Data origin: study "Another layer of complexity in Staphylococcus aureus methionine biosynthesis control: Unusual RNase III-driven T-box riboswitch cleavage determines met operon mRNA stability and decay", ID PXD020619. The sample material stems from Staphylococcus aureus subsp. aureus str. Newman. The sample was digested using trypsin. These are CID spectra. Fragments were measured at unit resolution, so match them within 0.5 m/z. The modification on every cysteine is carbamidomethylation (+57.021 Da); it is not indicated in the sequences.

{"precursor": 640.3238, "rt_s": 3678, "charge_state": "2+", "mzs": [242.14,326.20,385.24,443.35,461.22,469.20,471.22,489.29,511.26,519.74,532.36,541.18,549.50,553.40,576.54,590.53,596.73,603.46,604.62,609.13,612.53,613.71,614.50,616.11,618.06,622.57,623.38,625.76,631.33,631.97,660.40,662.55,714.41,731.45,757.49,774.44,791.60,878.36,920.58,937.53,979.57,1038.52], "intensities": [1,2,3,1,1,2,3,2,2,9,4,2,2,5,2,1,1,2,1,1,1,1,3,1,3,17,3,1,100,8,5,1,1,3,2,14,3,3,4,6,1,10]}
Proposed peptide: QLTYNQFTEK[+8.0142]
Assignment confidence: 99%
PTMs: a heavy SILAC label on K10; Chemical formula: C51[13C]6H86N12[15N]2O19; Monoisotopic mass: 1278.6336 Da; Share of listed intensity explained: 68%; Bonds covered: 6 of 9; Protein match: ATP-dependent zinc metalloprotease FtsH (ftsH, A0A0H3KEJ6); Position in protein: 34-43; Neutral mass: 1278.633 Da; Order not fixed by the main ion series: Q1-L2, T8-K10
Explained peaks:
385.24 y3
532.36 y4
660.40 y5
774.44 y6
937.53 y7
1038.52 y8
519.74 y8 2+
920.58 y7-NH3
326.20 b3-NH3
731.45 b6-NH3
878.36 b7-NH3
631.33 p-H2O 2+